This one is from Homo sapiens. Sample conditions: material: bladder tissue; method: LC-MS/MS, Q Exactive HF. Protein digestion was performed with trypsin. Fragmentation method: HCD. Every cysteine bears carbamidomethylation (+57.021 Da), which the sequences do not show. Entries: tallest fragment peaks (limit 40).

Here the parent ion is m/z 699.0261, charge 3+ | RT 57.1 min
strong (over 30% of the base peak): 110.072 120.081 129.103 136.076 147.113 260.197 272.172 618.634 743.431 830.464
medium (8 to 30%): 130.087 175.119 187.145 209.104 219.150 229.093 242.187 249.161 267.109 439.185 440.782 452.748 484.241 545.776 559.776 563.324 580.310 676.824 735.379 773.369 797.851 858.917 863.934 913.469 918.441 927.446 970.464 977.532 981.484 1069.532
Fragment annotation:
y1 +K: 147.113
y2 +L: 260.197
y7: 743.431
y8 +S: 830.464
y9 +F: 977.532
y15^2: 858.917
y16^2 +H: 927.446
y16^3: 618.634
b2 +KI: 242.187
b8: 981.484
b9^2 +H: 559.776
b11^2 +FS: 676.824
b16^2: 918.441
y1-H2O: 129.103
y1-NH3: 130.087
int(HA): 209.104
int(EH): 267.109
int(PASLD): 484.241
imm(H): 110.072
imm(F): 120.081
Top candidate: KIHALCEEHFSPASLDLK - 0.90
Modified residues: only the fixed ones; Mass error: -0.2 ppm; Share of listed intensity explained: 60%; From protein: Endoribonuclease Dicer (DICER1, Q9UPY3); Residues: 354-371; Order not fixed by the main ion series: K1-I2, A4-E8, P12-D16